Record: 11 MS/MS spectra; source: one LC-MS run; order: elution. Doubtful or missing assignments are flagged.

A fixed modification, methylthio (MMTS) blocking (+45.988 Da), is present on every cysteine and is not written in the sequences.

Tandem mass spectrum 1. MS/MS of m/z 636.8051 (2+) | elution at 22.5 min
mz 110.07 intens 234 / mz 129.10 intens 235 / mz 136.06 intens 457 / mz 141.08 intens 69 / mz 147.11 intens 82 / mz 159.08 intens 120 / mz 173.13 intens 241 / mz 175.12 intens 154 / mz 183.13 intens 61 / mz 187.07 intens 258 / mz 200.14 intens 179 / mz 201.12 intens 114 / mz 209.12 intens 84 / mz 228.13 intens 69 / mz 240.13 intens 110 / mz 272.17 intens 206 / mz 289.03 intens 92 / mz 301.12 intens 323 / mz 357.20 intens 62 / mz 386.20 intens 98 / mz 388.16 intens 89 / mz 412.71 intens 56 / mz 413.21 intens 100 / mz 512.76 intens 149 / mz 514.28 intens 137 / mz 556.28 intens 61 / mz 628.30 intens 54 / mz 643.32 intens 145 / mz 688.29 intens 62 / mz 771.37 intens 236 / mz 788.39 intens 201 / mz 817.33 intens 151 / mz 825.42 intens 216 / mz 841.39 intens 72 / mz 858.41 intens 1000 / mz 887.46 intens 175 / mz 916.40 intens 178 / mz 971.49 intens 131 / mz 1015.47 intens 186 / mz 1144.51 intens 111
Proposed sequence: GENISQENQPR selected as M+1 (99%)
PTMs: none; Share of listed intensity explained: 50%; Bonds covered: 8 of 10; From protein: Exocyst complex component Sec8 (EXOC4, A0A8V0XRT2); Position in protein: 310-320
Labelled peaks: 175.12: y(1) | 272.17: y(2) | 514.28: y(4) | 643.32: y(5) | 771.37: y(6) | 858.41: y(7) | 971.49: y(8) | 187.07: b(2) | 301.12: b(3) | 841.39: y(7)-NH3 | 159.08: a(2) | 173.13: internal IS-CO | 200.14: internal NI-CO | 201.12: internal IS | 228.13: internal NI

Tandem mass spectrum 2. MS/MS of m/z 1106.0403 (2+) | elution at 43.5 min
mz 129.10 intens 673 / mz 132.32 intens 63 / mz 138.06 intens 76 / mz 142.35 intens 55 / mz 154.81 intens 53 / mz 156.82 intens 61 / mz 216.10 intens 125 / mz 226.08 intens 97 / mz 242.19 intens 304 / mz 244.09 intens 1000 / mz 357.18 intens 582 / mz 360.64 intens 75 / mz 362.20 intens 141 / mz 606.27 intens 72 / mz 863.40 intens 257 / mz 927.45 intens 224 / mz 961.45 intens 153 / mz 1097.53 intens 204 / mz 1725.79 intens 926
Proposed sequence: NELKPASSDGLHGNALEDSQK selected as M+1 (90%)
PTMs: none; Share of listed intensity explained: 89%; Bonds covered: 6 of 20; From protein: ER membrane protein complex subunit 1 (EMC1, Q5ZL00); Position in protein: 334-354
Labelled peaks: 362.20: y(3) | 606.27: y(5) | 961.45: y(9) | 1725.79: y(17) | 863.40: y(17)++ | 927.45: y(18)++ | 244.09: b(2) | 357.18: b(3) | 129.10: y(1)-H2O | 226.08: b(2)-H2O | 216.10: a(2) | 242.19: internal LK

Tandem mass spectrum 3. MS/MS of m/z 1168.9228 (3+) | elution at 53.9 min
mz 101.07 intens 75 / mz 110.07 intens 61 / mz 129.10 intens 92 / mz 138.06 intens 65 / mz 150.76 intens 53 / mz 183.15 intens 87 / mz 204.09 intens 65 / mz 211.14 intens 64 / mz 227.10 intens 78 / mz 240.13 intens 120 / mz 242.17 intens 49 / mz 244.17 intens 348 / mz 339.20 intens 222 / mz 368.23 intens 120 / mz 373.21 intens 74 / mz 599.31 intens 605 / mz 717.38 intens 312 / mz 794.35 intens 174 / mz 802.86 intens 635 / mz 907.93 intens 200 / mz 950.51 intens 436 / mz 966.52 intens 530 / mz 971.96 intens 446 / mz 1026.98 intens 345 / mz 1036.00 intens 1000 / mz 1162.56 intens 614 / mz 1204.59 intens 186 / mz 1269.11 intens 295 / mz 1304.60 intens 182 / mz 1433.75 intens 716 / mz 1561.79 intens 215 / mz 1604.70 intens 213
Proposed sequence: KEETEQNHIQHTEPLQGAPLQEPAAKPEEPK selected as M+1 (90%)
PTMs: none; Share of listed intensity explained: 90%; Bonds covered: 8 of 30; From protein: Microtubule-associated protein (MAP4, A0A8V1A3F3); Position in protein: 563-593
Labelled peaks: 244.17: y(2) | 373.21: y(3) | 599.31: y(5) | 966.52: y(9) | 1433.75: y(13) | 717.38: y(13)++ | 1561.79: y(15) | 950.51: y(18)++ | 1604.70: b(13) | 802.86: b(13)++ | 907.93: b(15)++ | 971.96: b(16)++ | 1036.00: b(18)++ | 129.10: y(1)-H2O | 240.13: b(2)-H2O | 794.35: b(13)-NH3++ | 1026.98: b(18)-H2O++ | 1162.56: precursor-H2O+++ | 183.15: internal PL-CO | 211.14: internal PL | 227.10: internal EP | 339.20: internal PLQ | 368.23: internal PAAK | 101.07: imm Q | 110.07: imm H

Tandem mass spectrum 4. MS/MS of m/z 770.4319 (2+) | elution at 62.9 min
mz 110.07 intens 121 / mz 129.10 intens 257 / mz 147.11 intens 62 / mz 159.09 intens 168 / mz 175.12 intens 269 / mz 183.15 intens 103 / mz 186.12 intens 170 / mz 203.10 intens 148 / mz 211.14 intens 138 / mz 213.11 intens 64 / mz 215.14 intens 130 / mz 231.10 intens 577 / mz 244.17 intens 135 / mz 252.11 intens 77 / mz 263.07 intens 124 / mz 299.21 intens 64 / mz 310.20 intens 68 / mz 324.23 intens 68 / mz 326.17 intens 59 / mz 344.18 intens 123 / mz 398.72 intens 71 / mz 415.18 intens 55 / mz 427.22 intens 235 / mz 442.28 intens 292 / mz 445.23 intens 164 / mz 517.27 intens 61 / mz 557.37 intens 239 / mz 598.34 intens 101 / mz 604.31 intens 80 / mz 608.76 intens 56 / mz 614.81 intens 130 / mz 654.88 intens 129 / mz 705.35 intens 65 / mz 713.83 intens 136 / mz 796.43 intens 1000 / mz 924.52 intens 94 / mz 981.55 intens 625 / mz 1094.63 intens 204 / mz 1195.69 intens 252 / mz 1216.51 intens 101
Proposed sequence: TEITLGKPQEPGLR selected as M+1 (99%)
PTMs: none; Share of listed intensity explained: 67%; Bonds covered: 8 of 13
Labelled peaks: 175.12: y(1) | 442.28: y(4) | 796.43: y(7) | 398.72: y(7)++ | 924.52: y(8) | 981.55: y(9) | 1094.63: y(10) | 1195.69: y(11) | 598.34: y(11)++ | 654.88: y(12)++ | 231.10: b(2) | 344.18: b(3) | 445.23: b(4) | 326.17: b(3)-H2O | 427.22: b(4)-H2O | 203.10: a(2) | 186.12: internal GK | 215.14: internal IT | 299.21: internal LGK

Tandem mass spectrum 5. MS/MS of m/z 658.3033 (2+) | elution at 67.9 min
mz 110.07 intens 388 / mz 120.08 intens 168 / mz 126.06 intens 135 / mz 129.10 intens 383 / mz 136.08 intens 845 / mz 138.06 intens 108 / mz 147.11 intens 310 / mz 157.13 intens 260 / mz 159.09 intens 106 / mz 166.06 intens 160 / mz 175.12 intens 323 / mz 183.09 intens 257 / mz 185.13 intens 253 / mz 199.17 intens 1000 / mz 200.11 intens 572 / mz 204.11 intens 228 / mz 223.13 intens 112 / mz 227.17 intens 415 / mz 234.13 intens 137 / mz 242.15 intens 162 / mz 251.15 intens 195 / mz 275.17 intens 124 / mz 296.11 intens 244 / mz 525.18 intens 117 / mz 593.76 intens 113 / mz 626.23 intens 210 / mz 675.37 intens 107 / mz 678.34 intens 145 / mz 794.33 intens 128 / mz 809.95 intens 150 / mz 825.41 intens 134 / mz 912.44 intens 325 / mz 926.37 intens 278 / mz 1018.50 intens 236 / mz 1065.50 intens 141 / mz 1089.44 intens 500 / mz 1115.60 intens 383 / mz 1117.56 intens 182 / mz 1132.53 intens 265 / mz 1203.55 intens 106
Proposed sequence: IIYGGSVTGGN(deam)CK (80%)
Labelled peaks: 296.11: y(2) | 525.18: y(5) | 626.23: y(6) | 926.37: y(10) | 1089.44: y(11) | 227.17: b(2) | 136.08: imm Y

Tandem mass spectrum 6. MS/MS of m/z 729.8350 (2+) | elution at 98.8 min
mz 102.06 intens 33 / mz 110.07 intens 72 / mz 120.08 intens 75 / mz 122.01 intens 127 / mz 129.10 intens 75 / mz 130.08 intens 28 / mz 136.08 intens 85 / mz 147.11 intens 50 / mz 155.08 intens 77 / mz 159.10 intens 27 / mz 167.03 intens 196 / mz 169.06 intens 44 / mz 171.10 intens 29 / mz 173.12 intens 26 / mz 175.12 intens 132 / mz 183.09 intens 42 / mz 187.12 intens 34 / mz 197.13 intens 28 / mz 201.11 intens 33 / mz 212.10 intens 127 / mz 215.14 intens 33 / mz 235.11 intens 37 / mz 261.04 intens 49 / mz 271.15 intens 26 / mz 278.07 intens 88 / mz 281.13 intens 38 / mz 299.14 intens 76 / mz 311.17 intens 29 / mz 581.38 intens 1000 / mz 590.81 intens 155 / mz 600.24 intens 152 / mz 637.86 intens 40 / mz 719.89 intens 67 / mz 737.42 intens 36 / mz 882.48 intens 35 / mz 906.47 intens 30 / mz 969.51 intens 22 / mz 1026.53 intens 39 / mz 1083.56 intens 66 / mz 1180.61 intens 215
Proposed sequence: CQPGGSWDPPVLR selected as M+1 (99%)
PTMs: only the fixed ones; Share of listed intensity explained: 61%; Bonds covered: 7 of 12; From protein: Complement C3b/C4b receptor 1 (Knops blood group) (CR1, A0A8V1A7L6)
Labelled peaks: 175.12: y(1) | 581.38: y(5) | 882.48: y(7) | 969.51: y(8) | 1026.53: y(9) | 1083.56: y(10) | 1180.61: y(11) | 590.81: y(11)++ | 261.04: b(2)-NH3 | 122.01: a(1) | 155.08: internal PG | 212.10: internal PGG | 600.24: internal PGGSWD

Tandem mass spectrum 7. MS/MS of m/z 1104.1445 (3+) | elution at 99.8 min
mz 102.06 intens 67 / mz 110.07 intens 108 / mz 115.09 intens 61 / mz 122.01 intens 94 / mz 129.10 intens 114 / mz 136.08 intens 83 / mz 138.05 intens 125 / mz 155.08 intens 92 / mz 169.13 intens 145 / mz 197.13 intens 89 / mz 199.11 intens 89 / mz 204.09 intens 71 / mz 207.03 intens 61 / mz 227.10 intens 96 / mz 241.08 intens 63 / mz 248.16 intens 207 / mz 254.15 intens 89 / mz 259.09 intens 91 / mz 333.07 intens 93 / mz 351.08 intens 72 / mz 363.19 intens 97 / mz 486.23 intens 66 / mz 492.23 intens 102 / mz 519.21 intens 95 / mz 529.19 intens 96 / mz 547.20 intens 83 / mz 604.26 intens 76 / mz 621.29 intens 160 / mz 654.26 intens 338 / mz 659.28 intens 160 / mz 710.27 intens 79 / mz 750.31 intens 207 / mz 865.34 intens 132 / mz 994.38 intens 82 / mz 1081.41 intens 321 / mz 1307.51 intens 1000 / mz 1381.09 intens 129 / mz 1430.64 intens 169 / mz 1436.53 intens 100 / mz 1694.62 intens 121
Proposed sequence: CGSGPVYVSGQHLVALEEEPESEDEEEDTK selected as M+2 (99%)
PTMs: only the fixed ones; Share of listed intensity explained: 86%; Bonds covered: 15 of 29; From protein: Nucleophosmin (NPM1, P16039); Position in protein: 106-135
Labelled peaks: 248.16: y(2) | 363.19: y(3) | 492.23: y(4) | 750.31: y(6) | 865.34: y(7) | 994.38: y(8) | 1081.41: y(9) | 1307.51: y(11) | 654.26: y(11)++ | 1436.53: y(12) | 1694.62: y(14) | 207.03: b(2) | 351.08: b(4) | 547.20: b(6) | 710.27: b(7) | 1430.64: b(14) | 129.10: y(1)-H2O | 604.26: y(5)-NH3 | 333.07: b(4)-H2O | 529.19: b(6)-H2O | 122.01: a(1) | 519.21: a(6) | 155.08: internal GP | 169.13: internal PV-CO | 197.13: internal PV | 199.11: internal EP-CO | 227.10: internal EP | 241.08: internal EE-H2O | 254.15: internal GPV | 259.09: internal EE | 102.06: imm E | 110.07: imm H | 136.08: imm Y

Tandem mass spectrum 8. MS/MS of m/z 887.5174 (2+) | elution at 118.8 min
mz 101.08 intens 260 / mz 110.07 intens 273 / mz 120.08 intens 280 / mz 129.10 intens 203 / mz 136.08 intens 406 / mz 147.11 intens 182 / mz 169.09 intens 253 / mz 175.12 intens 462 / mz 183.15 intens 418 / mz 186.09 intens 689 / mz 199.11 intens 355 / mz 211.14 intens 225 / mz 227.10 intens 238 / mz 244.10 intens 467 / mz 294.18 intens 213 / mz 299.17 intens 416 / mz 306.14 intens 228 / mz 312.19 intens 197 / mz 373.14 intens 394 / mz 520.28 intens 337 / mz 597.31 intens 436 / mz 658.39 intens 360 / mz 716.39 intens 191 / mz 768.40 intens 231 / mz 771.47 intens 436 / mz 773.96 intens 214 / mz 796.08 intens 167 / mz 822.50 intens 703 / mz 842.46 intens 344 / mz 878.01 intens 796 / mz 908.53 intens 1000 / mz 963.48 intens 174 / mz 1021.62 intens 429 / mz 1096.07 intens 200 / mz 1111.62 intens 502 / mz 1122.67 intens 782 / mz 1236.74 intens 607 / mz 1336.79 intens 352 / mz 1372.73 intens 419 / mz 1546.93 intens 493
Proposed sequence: EPPLTLTIHLTSPVVR selected as M+1 (99%)
PTMs: none; Share of listed intensity explained: 51%; Bonds covered: 9 of 15; From protein: Interleukin enhancer binding factor 3-like protein (ILF3, I3VQH4); Position in protein: 162-177
Labelled peaks: 175.12: y(1) | 658.39: y(6) | 771.47: y(7) | 908.53: y(8) | 1021.62: y(9) | 1122.67: y(10) | 1336.79: y(12) | 1546.93: y(14) | 773.96: y(14)++ | 822.50: y(15)++ | 306.14: b(3)-H2O | 520.28: b(5)-H2O | 199.11: a(2) | 878.01: precursor-H2O++ | 211.14: internal PL | 294.18: internal PLT-H2O | 312.19: internal PLT | 110.07: imm H

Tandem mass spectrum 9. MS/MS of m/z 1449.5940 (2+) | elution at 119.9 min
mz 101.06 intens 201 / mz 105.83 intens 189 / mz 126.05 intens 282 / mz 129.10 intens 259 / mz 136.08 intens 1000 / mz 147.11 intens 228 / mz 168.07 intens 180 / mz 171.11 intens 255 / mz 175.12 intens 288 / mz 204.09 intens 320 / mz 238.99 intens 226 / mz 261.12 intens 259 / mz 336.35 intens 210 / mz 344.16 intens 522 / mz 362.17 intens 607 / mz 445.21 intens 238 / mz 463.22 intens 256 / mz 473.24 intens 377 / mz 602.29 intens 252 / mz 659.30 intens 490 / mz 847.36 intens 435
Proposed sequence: TPYTAGYGETMYYDDAYSGMADYYK selected as M+2 (90%)
PTMs: none; Share of listed intensity explained: 70%; Bonds covered: 6 of 24; From protein: RNA binding motif protein 4B (LOC100859276, A0A8V0X364); Position in protein: 199-223
Labelled peaks: 147.11: y(1) | 473.24: y(3) | 659.30: y(5) | 847.36: y(7) | 362.17: b(3) | 463.22: b(4) | 129.10: y(1)-H2O | 344.16: b(3)-H2O | 445.21: b(4)-H2O | 171.11: a(2) | 261.12: internal PY | 136.08: imm Y

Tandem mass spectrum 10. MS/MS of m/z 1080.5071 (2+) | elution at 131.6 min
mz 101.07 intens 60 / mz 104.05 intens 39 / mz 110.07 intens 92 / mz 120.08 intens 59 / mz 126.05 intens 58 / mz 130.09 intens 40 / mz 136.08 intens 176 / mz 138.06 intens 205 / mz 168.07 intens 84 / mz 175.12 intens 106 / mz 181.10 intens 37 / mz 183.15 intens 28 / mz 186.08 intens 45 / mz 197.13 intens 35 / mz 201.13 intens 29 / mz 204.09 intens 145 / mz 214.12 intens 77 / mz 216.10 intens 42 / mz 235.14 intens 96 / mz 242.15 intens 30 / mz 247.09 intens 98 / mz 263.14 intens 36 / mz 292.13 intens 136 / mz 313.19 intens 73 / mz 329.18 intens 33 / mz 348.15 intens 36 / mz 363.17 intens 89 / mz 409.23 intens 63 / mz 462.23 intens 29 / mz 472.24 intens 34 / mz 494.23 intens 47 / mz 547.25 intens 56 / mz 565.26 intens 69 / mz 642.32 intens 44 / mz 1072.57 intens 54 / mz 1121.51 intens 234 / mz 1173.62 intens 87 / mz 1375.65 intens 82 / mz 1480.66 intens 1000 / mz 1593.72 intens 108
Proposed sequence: TTYQALPCLPTMYGYPHR selected as M+2 (90%)
PTMs: only the fixed ones; Share of listed intensity explained: 52%; Bonds covered: 5 of 17
Labelled peaks: 175.12: y(1) | 409.23: y(3) | 1480.66: y(12) | 494.23: b(4) | 565.26: b(5) | 348.15: b(3)-H2O | 547.25: b(5)-H2O | 292.13: internal YQ | 313.19: internal QAL | 363.17: internal YQA | 101.07: imm Q | 104.05: imm M | 110.07: imm H | 136.08: imm Y

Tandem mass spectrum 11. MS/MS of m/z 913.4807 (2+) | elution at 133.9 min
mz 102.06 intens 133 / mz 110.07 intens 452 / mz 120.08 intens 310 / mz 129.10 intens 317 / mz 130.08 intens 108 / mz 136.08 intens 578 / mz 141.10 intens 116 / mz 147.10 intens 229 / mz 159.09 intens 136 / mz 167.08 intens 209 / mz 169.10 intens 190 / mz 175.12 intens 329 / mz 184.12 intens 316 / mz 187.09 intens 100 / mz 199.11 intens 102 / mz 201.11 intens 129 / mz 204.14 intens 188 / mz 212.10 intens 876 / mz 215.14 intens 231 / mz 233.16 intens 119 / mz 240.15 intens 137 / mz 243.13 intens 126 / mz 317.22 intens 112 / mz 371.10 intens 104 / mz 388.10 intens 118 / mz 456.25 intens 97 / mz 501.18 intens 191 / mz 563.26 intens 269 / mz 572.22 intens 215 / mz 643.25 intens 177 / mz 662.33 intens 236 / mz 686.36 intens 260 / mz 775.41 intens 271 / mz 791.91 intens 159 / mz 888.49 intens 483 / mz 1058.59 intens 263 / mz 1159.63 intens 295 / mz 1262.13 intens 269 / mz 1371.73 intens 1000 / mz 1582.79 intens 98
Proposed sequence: LEPNPDTGILIVSWDR selected as M+1 (99%)
PTMs: none; Share of listed intensity explained: 49%; Bonds covered: 9 of 15; From protein: Fibronectin (FN1, P11722); Position in protein: 1186-1201
Labelled peaks: 175.12: y(1) | 563.26: y(4) | 662.33: y(5) | 775.41: y(6) | 888.49: y(7) | 1058.59: y(9) | 1159.63: y(10) | 1371.73: y(12) | 686.36: y(12)++ | 791.91: y(14)++ | 243.13: b(2) | 215.14: a(2) | 212.10: internal PN | 102.06: imm E

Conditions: Organism of origin: Gallus gallus. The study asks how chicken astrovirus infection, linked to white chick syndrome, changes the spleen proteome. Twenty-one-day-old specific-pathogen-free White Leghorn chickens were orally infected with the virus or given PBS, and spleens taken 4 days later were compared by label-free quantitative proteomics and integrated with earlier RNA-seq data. Sample details: strain: specific-pathogen-free White Leghorn; material: spleen; time: 4 days post-infection. Protease for the digest: trypsin. MS used: Q Exactive.